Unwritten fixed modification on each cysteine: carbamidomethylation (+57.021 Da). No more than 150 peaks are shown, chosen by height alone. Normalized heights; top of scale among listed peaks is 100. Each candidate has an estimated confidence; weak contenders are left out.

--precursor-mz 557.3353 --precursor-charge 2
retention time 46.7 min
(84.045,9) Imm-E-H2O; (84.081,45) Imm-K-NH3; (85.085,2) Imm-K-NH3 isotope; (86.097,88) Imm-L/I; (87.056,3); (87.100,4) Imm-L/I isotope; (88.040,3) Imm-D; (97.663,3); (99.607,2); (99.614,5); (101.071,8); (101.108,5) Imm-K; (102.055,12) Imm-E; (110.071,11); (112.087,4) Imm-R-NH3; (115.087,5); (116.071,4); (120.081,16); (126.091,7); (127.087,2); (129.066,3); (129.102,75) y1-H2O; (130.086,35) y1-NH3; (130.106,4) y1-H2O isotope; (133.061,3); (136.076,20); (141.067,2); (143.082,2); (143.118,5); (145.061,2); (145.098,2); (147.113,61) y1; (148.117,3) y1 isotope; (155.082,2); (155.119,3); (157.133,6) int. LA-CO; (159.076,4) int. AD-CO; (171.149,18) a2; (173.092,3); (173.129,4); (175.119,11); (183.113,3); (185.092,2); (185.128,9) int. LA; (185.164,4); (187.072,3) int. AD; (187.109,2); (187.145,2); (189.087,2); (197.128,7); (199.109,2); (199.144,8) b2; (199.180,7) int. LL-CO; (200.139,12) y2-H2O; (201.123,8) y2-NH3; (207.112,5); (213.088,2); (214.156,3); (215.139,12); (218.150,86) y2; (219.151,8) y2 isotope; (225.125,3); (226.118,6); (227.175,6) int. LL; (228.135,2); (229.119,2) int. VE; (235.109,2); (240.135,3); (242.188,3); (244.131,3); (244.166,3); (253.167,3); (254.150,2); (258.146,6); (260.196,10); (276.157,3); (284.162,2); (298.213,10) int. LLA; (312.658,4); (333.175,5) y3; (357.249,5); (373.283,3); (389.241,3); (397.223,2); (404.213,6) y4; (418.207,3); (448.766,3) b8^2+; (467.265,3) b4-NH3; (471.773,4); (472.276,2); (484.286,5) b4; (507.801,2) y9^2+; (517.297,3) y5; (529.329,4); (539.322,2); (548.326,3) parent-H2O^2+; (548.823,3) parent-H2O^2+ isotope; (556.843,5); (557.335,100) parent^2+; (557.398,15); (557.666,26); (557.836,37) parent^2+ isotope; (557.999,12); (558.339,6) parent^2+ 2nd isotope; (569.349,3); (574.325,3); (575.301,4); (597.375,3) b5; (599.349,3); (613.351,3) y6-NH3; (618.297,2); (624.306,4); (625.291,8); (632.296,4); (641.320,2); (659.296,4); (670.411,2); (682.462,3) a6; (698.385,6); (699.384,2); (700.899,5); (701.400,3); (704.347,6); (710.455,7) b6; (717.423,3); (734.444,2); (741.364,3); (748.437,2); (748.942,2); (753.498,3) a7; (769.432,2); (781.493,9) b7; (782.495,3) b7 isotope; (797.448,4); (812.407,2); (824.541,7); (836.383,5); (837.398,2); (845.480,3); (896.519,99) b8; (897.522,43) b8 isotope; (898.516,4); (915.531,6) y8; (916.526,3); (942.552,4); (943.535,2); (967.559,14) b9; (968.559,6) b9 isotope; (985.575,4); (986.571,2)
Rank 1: VVERLLADAK [very strong]
Calculated monoisotopic mass: 1112.6554 Da; Precursor error: +0.6 ppm; Cleavages seen: 8 of 9; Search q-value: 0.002; Observed mass: 1112.656 Da; Termini: one end was not made by the enzyme; Order not shown by the fragments: E3-R4

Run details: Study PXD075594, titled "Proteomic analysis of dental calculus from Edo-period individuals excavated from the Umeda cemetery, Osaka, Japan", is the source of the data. Palaeoproteomic analysis of dental calculus from premodern commoners buried in an urban cemetery, used to identify dietary proteins and assess the accessibility of food items. Calculus from each individual was extracted separately, and EDTA and pellet fractions were analysed by LC-MS/MS alongside bone collagen stable isotope analysis. Sample details: organism: Homo sapiens; material: dental calculus (archaeological). Proteolysis was carried out with trypsin. Note that the data were acquired on Q Exactive Plus with HCD fragmentation.